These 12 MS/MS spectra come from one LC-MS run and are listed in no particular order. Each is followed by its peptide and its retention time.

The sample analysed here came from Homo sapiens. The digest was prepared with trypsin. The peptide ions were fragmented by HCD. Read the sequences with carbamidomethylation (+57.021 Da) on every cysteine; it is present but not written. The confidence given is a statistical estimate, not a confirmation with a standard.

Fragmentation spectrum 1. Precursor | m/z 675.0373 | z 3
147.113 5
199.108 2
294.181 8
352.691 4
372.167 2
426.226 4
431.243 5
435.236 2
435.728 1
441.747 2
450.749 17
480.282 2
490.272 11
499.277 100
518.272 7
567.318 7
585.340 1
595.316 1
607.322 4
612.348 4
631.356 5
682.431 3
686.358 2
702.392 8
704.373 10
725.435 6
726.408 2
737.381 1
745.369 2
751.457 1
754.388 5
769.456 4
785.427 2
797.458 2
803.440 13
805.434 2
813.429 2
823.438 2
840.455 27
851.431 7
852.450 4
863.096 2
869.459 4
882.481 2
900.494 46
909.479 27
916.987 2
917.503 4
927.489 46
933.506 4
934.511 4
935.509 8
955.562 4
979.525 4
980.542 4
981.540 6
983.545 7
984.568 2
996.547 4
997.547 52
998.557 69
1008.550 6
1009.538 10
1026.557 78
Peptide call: [Carbamyl]-DAIRLLDSVPPTAISHFK
P(correct): 0.99
Alternative assignments: none close
Marked peaks:
147.113 5 y1
199.108 2 internal PT
294.181 8 y2
352.691 4 unknown
372.167 2 internal SHF
426.226 4 unknown
431.243 5 y3
435.236 2 unknown
435.728 1 unknown
441.747 2 y8-H2O^2
450.749 17 y8^2
480.282 2 internal PPTAI
490.272 11 y9-H2O^2
499.277 100 y9^2
518.272 7 y4
567.318 7 internal PPTAIS
585.340 1 unknown
595.316 1 b5-NH3
607.322 4 internal PTAISH
612.348 4 b5
631.356 5 y5
682.431 3 unknown
686.358 2 unknown
702.392 8 y6
704.373 10 unknown
725.435 6 b6
726.408 2 unknown
737.381 1 unknown
745.369 2 unknown
751.457 1 unknown
754.388 5 unknown
769.456 4 unknown
785.427 2 y7-H2O
797.458 2 unknown
803.440 13 y7
805.434 2 unknown
813.429 2 unknown
823.438 2 b7-NH3
840.455 27 b7
851.431 7 unknown
852.450 4 unknown
863.096 2 unknown
869.459 4 unknown
882.481 2 y8-H2O
900.494 46 y8
909.479 27 b8-H2O
916.987 2 unknown
917.503 4 unknown
927.489 46 b8
933.506 4 unknown
934.511 4 unknown
935.509 8 unknown
955.562 4 unknown
979.525 4 unknown
980.542 4 unknown
981.540 6 unknown
983.545 7 unknown
984.568 2 unknown
996.547 4 unknown
997.547 52 y9
998.557 69 a9
1008.550 6 b9-H2O
1009.538 10 b9-NH3
1026.557 78 b9
Eluted at 81.8 min

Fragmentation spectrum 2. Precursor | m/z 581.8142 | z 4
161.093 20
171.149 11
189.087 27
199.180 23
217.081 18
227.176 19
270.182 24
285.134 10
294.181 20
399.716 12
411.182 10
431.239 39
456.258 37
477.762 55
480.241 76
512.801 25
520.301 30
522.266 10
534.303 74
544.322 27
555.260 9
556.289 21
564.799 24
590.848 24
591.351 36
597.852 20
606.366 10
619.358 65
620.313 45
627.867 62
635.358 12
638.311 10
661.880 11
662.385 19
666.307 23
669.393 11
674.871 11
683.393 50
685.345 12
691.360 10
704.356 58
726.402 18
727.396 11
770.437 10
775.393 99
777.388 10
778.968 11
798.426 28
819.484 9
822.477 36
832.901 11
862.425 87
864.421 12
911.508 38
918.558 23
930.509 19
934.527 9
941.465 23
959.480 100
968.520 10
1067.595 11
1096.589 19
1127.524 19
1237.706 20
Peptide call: [Carbamyl]-LLYHRLDLLGQPSACLHFK
P(correct): 0.99
Alternative assignments: none close
Marked peaks:
161.093 20 unknown
171.149 11 unknown
189.087 27 unknown
199.180 23 internal LL-CO
217.081 18 unknown
227.176 19 internal LL
270.182 24 b2
285.134 10 internal HF
294.181 20 y2
399.716 12 unknown
411.182 10 internal CLH
431.239 39 y3
456.258 37 unknown
477.762 55 b7^2
480.241 76 y8^2
512.801 25 unknown
520.301 30 unknown
522.266 10 unknown
534.303 74 b8^2
544.322 27 y4
555.260 9 unknown
556.289 21 unknown
564.799 24 unknown
590.848 24 b9^2
591.351 36 unknown
597.852 20 unknown
606.366 10 unknown
619.358 65 b10^2
620.313 45 y11-H2O^2
627.867 62 unknown
635.358 12 unknown
638.311 10 unknown
661.880 11 unknown
662.385 19 unknown
666.307 23 internal PSACLH
669.393 11 unknown
674.871 11 b11-NH3^2
683.393 50 b11^2
685.345 12 unknown
691.360 10 unknown
704.356 58 y5
726.402 18 b5
727.396 11 unknown
770.437 10 unknown
775.393 99 y6
777.388 10 unknown
778.968 11 unknown
798.426 28 unknown
819.484 9 unknown
822.477 36 unknown
832.901 11 unknown
862.425 87 y7
864.421 12 unknown
911.508 38 unknown
918.558 23 unknown
930.509 19 unknown
934.527 9 unknown
941.465 23 y8-H2O
959.480 100 y8
968.520 10 unknown
1067.595 11 b8
1096.589 19 unknown
1127.524 19 y10-NH3
1237.706 20 b10
Eluted at 78.3 min

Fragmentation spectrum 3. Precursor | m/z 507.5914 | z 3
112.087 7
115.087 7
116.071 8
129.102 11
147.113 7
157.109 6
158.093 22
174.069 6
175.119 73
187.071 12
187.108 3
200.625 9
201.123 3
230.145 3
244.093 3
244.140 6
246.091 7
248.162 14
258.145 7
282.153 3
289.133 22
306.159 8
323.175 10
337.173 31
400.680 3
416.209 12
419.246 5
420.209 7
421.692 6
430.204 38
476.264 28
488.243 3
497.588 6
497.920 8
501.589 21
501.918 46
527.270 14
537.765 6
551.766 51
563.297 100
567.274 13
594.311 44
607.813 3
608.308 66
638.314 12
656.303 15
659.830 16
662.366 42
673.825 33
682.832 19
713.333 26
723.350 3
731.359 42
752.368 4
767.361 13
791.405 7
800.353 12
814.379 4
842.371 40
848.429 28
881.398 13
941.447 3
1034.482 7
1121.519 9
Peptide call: RSRSGEGEVSGLMR
P(correct): 0.99
Alternative assignments: none close
Marked peaks:
112.087 7 imm(R-NH3)
115.087 7 unknown
116.071 8 unknown
129.102 11 unknown
147.113 7 unknown
157.109 6 y1-H2O
158.093 22 y1-NH3
174.069 6 unknown
175.119 73 y1
187.071 12 internal GE
187.108 3 internal VS
200.625 9 b3^2
201.123 3 unknown
230.145 3 unknown
244.093 3 internal GEG
244.140 6 b2
246.091 7 unknown
248.162 14 unknown
258.145 7 internal SGL
282.153 3 y5^2
289.133 22 y2-NH3
306.159 8 y2
323.175 10 y6-NH3^2
337.173 31 b6^2
400.680 3 unknown
416.209 12 y8-NH3^2
419.246 5 y3
420.209 7 unknown
421.692 6 b8-NH3^2
430.204 38 b8^2
476.264 28 y4
488.243 3 unknown
497.588 6 unknown
497.920 8 unknown
501.589 21 prec-H2O^3
501.918 46 prec-NH3^3
527.270 14 b5-NH3
537.765 6 unknown
551.766 51 b11^2
563.297 100 y5
567.274 13 unknown
594.311 44 unknown
607.813 3 unknown
608.308 66 b12^2
638.314 12 unknown
656.303 15 b6-NH3
659.830 16 unknown
662.366 42 y6
673.825 33 b13^2
682.832 19 y13^2
713.333 26 b7-NH3
723.350 3 unknown
731.359 42 unknown
752.368 4 unknown
767.361 13 unknown
791.405 7 y7
800.353 12 unknown
814.379 4 unknown
842.371 40 b8-NH3
848.429 28 y8
881.398 13 unknown
941.447 3 b9-NH3
1034.482 7 y10
1121.519 9 y11
Eluted at 26.6 min

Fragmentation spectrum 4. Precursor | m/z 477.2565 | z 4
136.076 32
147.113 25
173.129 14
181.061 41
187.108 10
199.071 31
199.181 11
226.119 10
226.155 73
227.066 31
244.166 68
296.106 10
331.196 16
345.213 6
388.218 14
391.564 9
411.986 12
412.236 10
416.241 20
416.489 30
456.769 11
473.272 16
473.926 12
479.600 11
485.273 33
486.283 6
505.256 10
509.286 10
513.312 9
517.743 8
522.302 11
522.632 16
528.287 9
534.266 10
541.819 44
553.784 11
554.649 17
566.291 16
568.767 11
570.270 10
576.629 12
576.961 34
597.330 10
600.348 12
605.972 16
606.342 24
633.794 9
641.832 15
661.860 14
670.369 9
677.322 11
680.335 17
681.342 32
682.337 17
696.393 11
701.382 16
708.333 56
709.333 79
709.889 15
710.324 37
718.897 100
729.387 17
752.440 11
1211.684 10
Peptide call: EDPKPQEGLLRGTPGPSK
P(correct): 0.98
Alternative assignments: none close
Marked peaks:
136.076 32 unknown
147.113 25 y1
173.129 14 unknown
181.061 41 unknown
187.108 10 unknown
199.071 31 unknown
199.181 11 unknown
226.119 10 unknown
226.155 73 unknown
227.066 31 b2-H2O
244.166 68 unknown
296.106 10 unknown
331.196 16 y3
345.213 6 unknown
388.218 14 y4
391.564 9 unknown
411.986 12 unknown
412.236 10 unknown
416.241 20 y16^4
416.489 30 y16^4 13C
456.769 11 y9^2
473.272 16 unknown
473.926 12 unknown
479.600 11 y14^3
485.273 33 y5
486.283 6 unknown
505.256 10 unknown
509.286 10 unknown
513.312 9 y10^2
517.743 8 unknown
522.302 11 y15^3
522.632 16 y15^3 13C
528.287 9 unknown
534.266 10 unknown
541.819 44 y11^2
553.784 11 unknown
554.649 17 y16^3
566.291 16 unknown
568.767 11 unknown
570.270 10 unknown
576.629 12 unknown
576.961 34 unknown
597.330 10 y12-H2O^2
600.348 12 unknown
605.972 16 unknown
606.342 24 y12^2
633.794 9 unknown
641.832 15 unknown
661.860 14 y13-NH3^2
670.369 9 y13^2
677.322 11 b6-H2O
680.335 17 unknown
681.342 32 unknown
682.337 17 unknown
696.393 11 unknown
701.382 16 unknown
708.333 56 unknown
709.333 79 unknown
709.889 15 y14-H2O^2
710.324 37 unknown
718.897 100 y14^2
729.387 17 unknown
752.440 11 unknown
1211.684 10 y12
Eluted at 34.6 min

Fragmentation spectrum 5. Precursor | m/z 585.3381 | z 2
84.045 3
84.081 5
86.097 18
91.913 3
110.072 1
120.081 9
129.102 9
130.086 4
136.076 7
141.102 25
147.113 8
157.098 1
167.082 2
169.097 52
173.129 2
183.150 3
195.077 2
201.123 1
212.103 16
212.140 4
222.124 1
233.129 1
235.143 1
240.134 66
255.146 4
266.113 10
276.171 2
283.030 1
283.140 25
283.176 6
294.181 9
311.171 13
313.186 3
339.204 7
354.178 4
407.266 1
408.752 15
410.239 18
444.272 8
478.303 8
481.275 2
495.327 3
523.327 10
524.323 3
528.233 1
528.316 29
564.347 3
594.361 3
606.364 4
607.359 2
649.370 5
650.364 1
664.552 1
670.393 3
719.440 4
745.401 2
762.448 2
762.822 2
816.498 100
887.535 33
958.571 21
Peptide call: [Carbamyl]-APAAPLQAIFK
P(correct): 0.99
Alternative assignments: none close
Marked peaks:
84.045 3 imm(Q-NH3)
84.081 5 imm(K-NH3)
86.097 18 imm(L/I)
91.913 3 unknown
110.072 1 unknown
120.081 9 imm(F)
129.102 9 y1-H2O
130.086 4 y1-NH3
136.076 7 unknown
141.102 25 internal PA-CO
147.113 8 y1
157.098 1 unknown
167.082 2 unknown
169.097 52 internal PA
173.129 2 unknown
183.150 3 unknown
195.077 2 unknown
201.123 1 unknown
212.103 16 b2
212.140 4 unknown
222.124 1 unknown
233.129 1 unknown
235.143 1 unknown
240.134 66 internal PAA
255.146 4 a3
266.113 10 unknown
276.171 2 y2-H2O
283.030 1 unknown
283.140 25 b3
283.176 6 unknown
294.181 9 y2
311.171 13 unknown
313.186 3 internal LQA
339.204 7 internal PLQ
354.178 4 b4
407.266 1 y3
408.752 15 y7^2
410.239 18 internal APLQ
444.272 8 y8^2
478.303 8 y4
481.275 2 unknown
495.327 3 unknown
523.327 10 internal PLQAI
524.323 3 unknown
528.233 1 unknown
528.316 29 y10^2
564.347 3 unknown
594.361 3 unknown
606.364 4 y5
607.359 2 unknown
649.370 5 unknown
650.364 1 unknown
664.552 1 unknown
670.393 3 internal PLQAIF
719.440 4 y6
745.401 2 b8-H2O
762.448 2 unknown
762.822 2 unknown
816.498 100 y7
887.535 33 y8
958.571 21 y9
Eluted at 84.3 min

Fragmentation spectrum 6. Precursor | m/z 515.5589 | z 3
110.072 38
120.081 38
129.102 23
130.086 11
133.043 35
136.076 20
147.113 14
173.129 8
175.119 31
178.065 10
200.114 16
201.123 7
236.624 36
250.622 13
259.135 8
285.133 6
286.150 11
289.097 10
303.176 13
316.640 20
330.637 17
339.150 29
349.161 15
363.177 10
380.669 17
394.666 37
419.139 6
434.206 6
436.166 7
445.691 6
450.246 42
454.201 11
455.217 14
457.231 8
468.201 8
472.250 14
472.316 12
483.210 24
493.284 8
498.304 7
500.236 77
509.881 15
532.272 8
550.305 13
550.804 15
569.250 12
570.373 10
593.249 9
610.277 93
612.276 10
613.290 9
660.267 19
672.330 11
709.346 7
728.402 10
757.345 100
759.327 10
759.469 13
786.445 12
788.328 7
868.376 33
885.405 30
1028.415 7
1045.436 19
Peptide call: [Carbamyl]-RYHCQFCFQR
P(correct): 0.99
Alternative assignments: none close
Marked peaks:
110.072 38 imm(H)
120.081 38 imm(F)
129.102 23 unknown
130.086 11 unknown
133.043 35 imm(C(cam))
136.076 20 imm(Y)
147.113 14 unknown
173.129 8 unknown
175.119 31 y1
178.065 10 unknown
200.114 16 b1
201.123 7 unknown
236.624 36 unknown
250.622 13 b3^2
259.135 8 unknown
285.133 6 unknown
286.150 11 y2-NH3
289.097 10 internal CQ
303.176 13 y2
316.640 20 unknown
330.637 17 b4^2
339.150 29 unknown
349.161 15 unknown
363.177 10 b2
380.669 17 unknown
394.666 37 b5^2
419.139 6 unknown
434.206 6 unknown
436.166 7 internal CQF
445.691 6 unknown
450.246 42 y3
454.201 11 unknown
455.217 14 unknown
457.231 8 unknown
468.201 8 b6^2
472.250 14 unknown
472.316 12 unknown
483.210 24 b3-NH3
493.284 8 unknown
498.304 7 unknown
500.236 77 b3
509.881 15 prec-NH3^3
532.272 8 unknown
550.305 13 unknown
550.804 15 unknown
569.250 12 unknown
570.373 10 unknown
593.249 9 y4-NH3
610.277 93 y4
612.276 10 unknown
613.290 9 unknown
660.267 19 b4
672.330 11 unknown
709.346 7 unknown
728.402 10 unknown
757.345 100 y5
759.327 10 unknown
759.469 13 unknown
786.445 12 unknown
788.328 7 b5
868.376 33 y6-NH3
885.405 30 y6
1028.415 7 y7-NH3
1045.436 19 y7
Eluted at 42.0 min

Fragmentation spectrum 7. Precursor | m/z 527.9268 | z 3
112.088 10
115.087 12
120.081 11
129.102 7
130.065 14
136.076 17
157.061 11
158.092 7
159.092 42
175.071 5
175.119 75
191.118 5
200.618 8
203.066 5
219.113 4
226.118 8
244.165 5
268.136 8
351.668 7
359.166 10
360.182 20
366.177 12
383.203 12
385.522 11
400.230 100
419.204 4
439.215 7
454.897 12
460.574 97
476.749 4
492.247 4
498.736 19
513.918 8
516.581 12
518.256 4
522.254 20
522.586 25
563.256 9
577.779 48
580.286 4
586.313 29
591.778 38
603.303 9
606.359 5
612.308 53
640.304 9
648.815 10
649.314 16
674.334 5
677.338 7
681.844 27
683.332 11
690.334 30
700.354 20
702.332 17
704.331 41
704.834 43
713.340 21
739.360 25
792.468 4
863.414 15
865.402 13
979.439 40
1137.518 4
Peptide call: SDRGFRYNWPQR
P(correct): 0.99
Alternative assignments: none close
Marked peaks:
112.088 10 imm(R-NH3)
115.087 12 unknown
120.081 11 imm(F)
129.102 7 unknown
130.065 14 unknown
136.076 17 imm(Y)
157.061 11 unknown
158.092 7 y1-NH3
159.092 42 imm(W)
175.071 5 a2
175.119 75 y1
191.118 5 unknown
200.618 8 y3^2
203.066 5 b2
219.113 4 unknown
226.118 8 internal PQ
244.165 5 unknown
268.136 8 unknown
351.668 7 b6-NH3^2
359.166 10 b3
360.182 20 b6^2
366.177 12 unknown
383.203 12 y3-NH3
385.522 11 unknown
400.230 100 y3
419.204 4 unknown
439.215 7 unknown
454.897 12 unknown
460.574 97 y10^3
476.749 4 unknown
492.247 4 unknown
498.736 19 b8^2
513.918 8 unknown
516.581 12 unknown
518.256 4 unknown
522.254 20 prec-NH3^3
522.586 25 prec-NH3^3 13C
563.256 9 b5
577.779 48 unknown
580.286 4 unknown
586.313 29 y4
591.778 38 b9^2
603.303 9 unknown
606.359 5 unknown
612.308 53 y9^2
640.304 9 b10^2
648.815 10 unknown
649.314 16 unknown
674.334 5 unknown
677.338 7 unknown
681.844 27 y10-NH3^2
683.332 11 y5-NH3
690.334 30 unknown
700.354 20 y5
702.332 17 b6-NH3
704.331 41 b11^2
704.834 43 b11^2 13C
713.340 21 unknown
739.360 25 y11-NH3^2
792.468 4 unknown
863.414 15 y6
865.402 13 b7-NH3
979.439 40 b8-NH3
1137.518 4 unknown
Eluted at 37.7 min

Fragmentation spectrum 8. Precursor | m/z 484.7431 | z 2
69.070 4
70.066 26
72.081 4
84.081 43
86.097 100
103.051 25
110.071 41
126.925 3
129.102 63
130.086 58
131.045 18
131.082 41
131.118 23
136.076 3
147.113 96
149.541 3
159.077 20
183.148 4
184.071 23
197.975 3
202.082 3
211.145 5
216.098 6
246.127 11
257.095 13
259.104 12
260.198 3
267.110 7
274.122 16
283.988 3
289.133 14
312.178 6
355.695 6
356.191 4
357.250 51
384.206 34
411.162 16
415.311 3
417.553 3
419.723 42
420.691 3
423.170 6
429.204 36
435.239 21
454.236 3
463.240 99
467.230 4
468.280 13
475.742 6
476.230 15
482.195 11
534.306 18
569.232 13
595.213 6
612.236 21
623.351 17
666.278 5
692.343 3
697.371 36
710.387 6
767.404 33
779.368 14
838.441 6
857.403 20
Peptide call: [Carbamyl]-SAGSHEPIK
P(correct): 0.99
Alternative assignments: none close
Marked peaks:
69.070 4 unknown
70.066 26 imm(P)
72.081 4 unknown
84.081 43 imm(K-NH3)
86.097 100 imm(L/I)
103.051 25 a1
110.071 41 imm(H)
126.925 3 unknown
129.102 63 y1-H2O
130.086 58 y1-NH3
131.045 18 b1
131.082 41 unknown
131.118 23 unknown
136.076 3 unknown
147.113 96 y1
149.541 3 unknown
159.077 20 unknown
183.148 4 internal PI-CO
184.071 23 b2-H2O
197.975 3 unknown
202.082 3 b2
211.145 5 internal PI
216.098 6 internal AGS
246.127 11 unknown
257.095 13 unknown
259.104 12 b3
260.198 3 y2
267.110 7 internal HE
274.122 16 unknown
283.988 3 unknown
289.133 14 unknown
312.178 6 y5^2
355.695 6 y6^2
356.191 4 unknown
357.250 51 y3
384.206 34 y7^2
411.162 16 internal GSHE
415.311 3 unknown
417.553 3 unknown
419.723 42 y8^2
420.691 3 unknown
423.170 6 unknown
429.204 36 unknown
435.239 21 unknown
454.236 3 unknown
463.240 99 unknown
467.230 4 unknown
468.280 13 y4-H2O
475.742 6 prec-H2O^2
476.230 15 prec-NH3^2
482.195 11 unknown
534.306 18 unknown
569.232 13 unknown
595.213 6 unknown
612.236 21 b6
623.351 17 y5
666.278 5 unknown
692.343 3 unknown
697.371 36 unknown
710.387 6 y6
767.404 33 y7
779.368 14 unknown
838.441 6 y8
857.403 20 unknown
Eluted at 15.0 min

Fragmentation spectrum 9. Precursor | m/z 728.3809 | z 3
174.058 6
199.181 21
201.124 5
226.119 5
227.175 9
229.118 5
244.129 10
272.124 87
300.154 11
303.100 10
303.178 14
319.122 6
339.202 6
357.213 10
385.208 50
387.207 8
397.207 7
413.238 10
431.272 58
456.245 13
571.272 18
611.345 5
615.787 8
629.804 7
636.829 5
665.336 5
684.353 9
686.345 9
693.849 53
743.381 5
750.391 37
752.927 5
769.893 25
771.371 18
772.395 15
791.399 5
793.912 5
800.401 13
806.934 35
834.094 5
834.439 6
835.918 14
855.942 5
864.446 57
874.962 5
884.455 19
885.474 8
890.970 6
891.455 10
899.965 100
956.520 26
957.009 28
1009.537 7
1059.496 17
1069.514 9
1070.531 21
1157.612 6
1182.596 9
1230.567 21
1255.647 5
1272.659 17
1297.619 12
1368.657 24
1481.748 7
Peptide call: [Carbamyl]-DLLADLIGCQRLPEDQRK
P(correct): 0.99
Alternative assignments: none close
Marked peaks:
174.058 6 unknown
199.181 21 internal LL-CO
201.124 5 internal DL-CO
226.119 5 unknown
227.175 9 internal LL
229.118 5 internal DL
244.129 10 a2
272.124 87 b2
300.154 11 internal LAD
303.100 10 unknown
303.178 14 unknown
319.122 6 unknown
339.202 6 unknown
357.213 10 a3
385.208 50 b3
387.207 8 unknown
397.207 7 unknown
413.238 10 internal LLAD
431.272 58 y3
456.245 13 b4
571.272 18 b5
611.345 5 unknown
615.787 8 unknown
629.804 7 unknown
636.829 5 unknown
665.336 5 y10^2
684.353 9 b6
686.345 9 unknown
693.849 53 y11^2
743.381 5 unknown
750.391 37 y12^2
752.927 5 unknown
769.893 25 unknown
771.371 18 unknown
772.395 15 y6
791.399 5 unknown
793.912 5 unknown
800.401 13 unknown
806.934 35 y13^2
834.094 5 unknown
834.439 6 unknown
835.918 14 unknown
855.942 5 unknown
864.446 57 y14^2
874.962 5 unknown
884.455 19 unknown
885.474 8 y7
890.970 6 unknown
891.455 10 y15-NH3^2
899.965 100 y15^2
956.520 26 unknown
957.009 28 unknown
1009.537 7 unknown
1059.496 17 unknown
1069.514 9 unknown
1070.531 21 unknown
1157.612 6 unknown
1182.596 9 unknown
1230.567 21 unknown
1255.647 5 unknown
1272.659 17 unknown
1297.619 12 unknown
1368.657 24 unknown
1481.748 7 unknown
Eluted at 81.6 min

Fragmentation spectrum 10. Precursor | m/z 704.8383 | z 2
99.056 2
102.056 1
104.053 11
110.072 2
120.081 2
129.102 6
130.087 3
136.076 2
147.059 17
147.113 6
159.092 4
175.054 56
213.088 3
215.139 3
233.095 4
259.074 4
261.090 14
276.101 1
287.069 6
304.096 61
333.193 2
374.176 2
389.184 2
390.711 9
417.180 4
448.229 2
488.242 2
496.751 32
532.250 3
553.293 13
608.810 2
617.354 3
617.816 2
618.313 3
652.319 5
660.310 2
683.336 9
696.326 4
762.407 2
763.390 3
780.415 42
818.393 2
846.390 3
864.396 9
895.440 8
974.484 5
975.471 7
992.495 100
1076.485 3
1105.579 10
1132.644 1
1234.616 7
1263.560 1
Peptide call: [Carbamyl]-MELPDYRQWK
P(correct): 0.99
Alternative assignments: none close
Marked peaks:
99.056 2 unknown
102.056 1 imm(E)
104.053 11 imm(M)
110.072 2 unknown
120.081 2 unknown
129.102 6 y1-H2O
130.087 3 y1-NH3
136.076 2 imm(Y)
147.059 17 a1
147.113 6 y1
159.092 4 imm(W)
175.054 56 b1
213.088 3 internal PD
215.139 3 unknown
233.095 4 unknown
259.074 4 unknown
261.090 14 unknown
276.101 1 a2
287.069 6 unknown
304.096 61 b2
333.193 2 y2
374.176 2 unknown
389.184 2 a3
390.711 9 y5^2
417.180 4 b3
448.229 2 y6^2
488.242 2 y7-NH3^2
496.751 32 y7^2
532.250 3 internal PDYR
553.293 13 y8^2
608.810 2 y9-H2O^2
617.354 3 y4
617.816 2 y9^2
618.313 3 unknown
652.319 5 unknown
660.310 2 internal PDYRQ
683.336 9 unknown
696.326 4 prec-NH3^2
762.407 2 unknown
763.390 3 y5-NH3
780.415 42 y5
818.393 2 unknown
846.390 3 internal PDYRQW
864.396 9 unknown
895.440 8 y6
974.484 5 y7-H2O
975.471 7 y7-NH3
992.495 100 y7
1076.485 3 b8
1105.579 10 y8
1132.644 1 unknown
1234.616 7 y9
1263.560 1 unknown
Eluted at 66.1 min

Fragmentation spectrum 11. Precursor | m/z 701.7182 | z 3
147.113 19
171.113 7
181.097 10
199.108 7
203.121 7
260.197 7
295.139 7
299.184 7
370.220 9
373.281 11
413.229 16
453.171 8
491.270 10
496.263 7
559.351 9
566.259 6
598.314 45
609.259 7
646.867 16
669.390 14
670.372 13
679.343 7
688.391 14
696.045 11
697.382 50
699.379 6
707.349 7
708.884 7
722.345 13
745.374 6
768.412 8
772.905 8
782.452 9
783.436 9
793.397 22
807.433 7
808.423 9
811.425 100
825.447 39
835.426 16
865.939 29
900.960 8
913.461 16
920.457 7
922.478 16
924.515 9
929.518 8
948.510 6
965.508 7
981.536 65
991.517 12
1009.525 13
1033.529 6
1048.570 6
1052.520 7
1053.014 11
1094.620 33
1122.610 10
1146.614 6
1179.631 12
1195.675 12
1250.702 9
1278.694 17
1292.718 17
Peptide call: [Carbamyl]-VRAPMVNPTLGVHEADLLK
P(correct): 0.99
Alternative assignments: none close
Marked peaks:
147.113 19 y1
171.113 7 internal LG
181.097 10 internal PT-H2O
199.108 7 internal PT
203.121 7 unknown
260.197 7 y2
295.139 7 unknown
299.184 7 b2
370.220 9 b3
373.281 11 y3
413.229 16 y7^2
453.171 8 internal HEAD
491.270 10 y9^2
496.263 7 b9-H2O^2
559.351 9 y5
566.259 6 unknown
598.314 45 b5
609.259 7 unknown
646.867 16 y12^2
669.390 14 a6
670.372 13 y6-H2O
679.343 7 unknown
688.391 14 y6
696.045 11 prec-NH3^3
697.382 50 b6
699.379 6 b13-H2O^2
707.349 7 unknown
708.884 7 unknown
722.345 13 unknown
745.374 6 unknown
768.412 8 unknown
772.905 8 b14^2
782.452 9 unknown
783.436 9 unknown
793.397 22 unknown
807.433 7 y7-H2O
808.423 9 b15^2
811.425 100 b7
825.447 39 y7
835.426 16 unknown
865.939 29 b16^2
900.960 8 unknown
913.461 16 unknown
920.457 7 unknown
922.478 16 b17^2
924.515 9 y8
929.518 8 unknown
948.510 6 unknown
965.508 7 unknown
981.536 65 y9
991.517 12 b9-H2O
1009.525 13 b9
1033.529 6 unknown
1048.570 6 unknown
1052.520 7 unknown
1053.014 11 unknown
1094.620 33 y10
1122.610 10 b10
1146.614 6 unknown
1179.631 12 b11
1195.675 12 y11
1250.702 9 a12
1278.694 17 b12
1292.718 17 y12
Eluted at 68.2 min

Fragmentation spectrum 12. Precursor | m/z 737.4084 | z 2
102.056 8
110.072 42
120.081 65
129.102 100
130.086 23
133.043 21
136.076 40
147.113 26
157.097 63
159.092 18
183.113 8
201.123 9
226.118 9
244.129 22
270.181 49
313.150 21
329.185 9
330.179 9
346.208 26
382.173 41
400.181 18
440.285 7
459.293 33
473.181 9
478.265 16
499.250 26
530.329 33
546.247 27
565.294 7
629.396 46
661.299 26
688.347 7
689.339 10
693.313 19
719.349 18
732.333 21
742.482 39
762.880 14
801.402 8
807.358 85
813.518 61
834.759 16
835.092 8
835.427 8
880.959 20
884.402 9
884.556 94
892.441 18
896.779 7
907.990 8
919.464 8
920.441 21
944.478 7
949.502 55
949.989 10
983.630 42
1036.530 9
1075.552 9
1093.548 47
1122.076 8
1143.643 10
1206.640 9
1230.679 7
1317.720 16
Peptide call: [Carbamyl]-LSSCVAALVALQAK
P(correct): 0.99
Alternative assignments: none close
Marked peaks:
102.056 8 unknown
110.072 42 unknown
120.081 65 unknown
129.102 100 a1
130.086 23 y1-NH3
133.043 21 imm(C(cam))
136.076 40 unknown
147.113 26 y1
157.097 63 b1
159.092 18 unknown
183.113 8 unknown
201.123 9 y2-NH3
226.118 9 b2-H2O
244.129 22 b2
270.181 49 unknown
313.150 21 b3-H2O
329.185 9 y3-NH3
330.179 9 unknown
346.208 26 y3
382.173 41 unknown
400.181 18 unknown
440.285 7 unknown
459.293 33 y4
473.181 9 b4-H2O
478.265 16 unknown
499.250 26 unknown
530.329 33 y5
546.247 27 unknown
565.294 7 unknown
629.396 46 y6
661.299 26 b6
688.347 7 unknown
689.339 10 unknown
693.313 19 unknown
719.349 18 unknown
732.333 21 b7
742.482 39 y7
762.880 14 unknown
801.402 8 unknown
807.358 85 unknown
813.518 61 y8
834.759 16 unknown
835.092 8 unknown
835.427 8 unknown
880.959 20 unknown
884.402 9 unknown
884.556 94 y9
892.441 18 unknown
896.779 7 unknown
907.990 8 unknown
919.464 8 unknown
920.441 21 unknown
944.478 7 unknown
949.502 55 unknown
949.989 10 unknown
983.630 42 y10
1036.530 9 unknown
1075.552 9 unknown
1093.548 47 unknown
1122.076 8 unknown
1143.643 10 unknown
1206.640 9 unknown
1230.679 7 y12
1317.720 16 y13
Eluted at 93.0 min